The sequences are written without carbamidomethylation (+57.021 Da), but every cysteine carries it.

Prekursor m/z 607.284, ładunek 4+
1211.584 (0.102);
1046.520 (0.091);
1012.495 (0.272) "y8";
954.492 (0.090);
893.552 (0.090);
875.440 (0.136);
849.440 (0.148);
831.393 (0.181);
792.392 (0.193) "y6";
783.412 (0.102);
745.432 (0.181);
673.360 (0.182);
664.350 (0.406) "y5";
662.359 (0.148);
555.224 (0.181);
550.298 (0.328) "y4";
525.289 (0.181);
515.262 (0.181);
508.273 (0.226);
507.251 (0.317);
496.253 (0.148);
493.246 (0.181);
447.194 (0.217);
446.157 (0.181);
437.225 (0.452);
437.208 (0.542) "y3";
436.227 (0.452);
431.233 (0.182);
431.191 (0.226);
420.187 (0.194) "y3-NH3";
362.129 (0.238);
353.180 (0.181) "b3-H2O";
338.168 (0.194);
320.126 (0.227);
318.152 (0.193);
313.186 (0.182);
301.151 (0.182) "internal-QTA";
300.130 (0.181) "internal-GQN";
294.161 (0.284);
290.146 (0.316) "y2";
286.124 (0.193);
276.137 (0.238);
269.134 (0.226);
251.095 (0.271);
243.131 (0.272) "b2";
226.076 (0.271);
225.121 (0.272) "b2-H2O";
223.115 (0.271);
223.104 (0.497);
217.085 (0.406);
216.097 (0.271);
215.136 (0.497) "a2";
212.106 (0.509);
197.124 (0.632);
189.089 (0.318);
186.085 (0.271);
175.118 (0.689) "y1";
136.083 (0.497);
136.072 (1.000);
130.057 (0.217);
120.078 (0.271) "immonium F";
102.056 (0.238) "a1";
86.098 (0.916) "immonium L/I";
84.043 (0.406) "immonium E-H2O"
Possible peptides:
1) EIQTAYLESYSEYGQNIFDR, good
Modified residues: none | Formula: C108H156N26O38 | Theoretical neutral mass: 2425.1074 Da | Intensity explained: 35% | Observed mass: 2425.107 Da | Residues the ladder does not order: E1-I2, Q3-E12, Y13-G14

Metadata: In terms of species, the sample is from Klebsiella pneumoniae. Conditions of this sample: extract: phosphopeptide enrichment. Digestion of the proteins employed trypsin. Source instrument: TripleTOF 5600.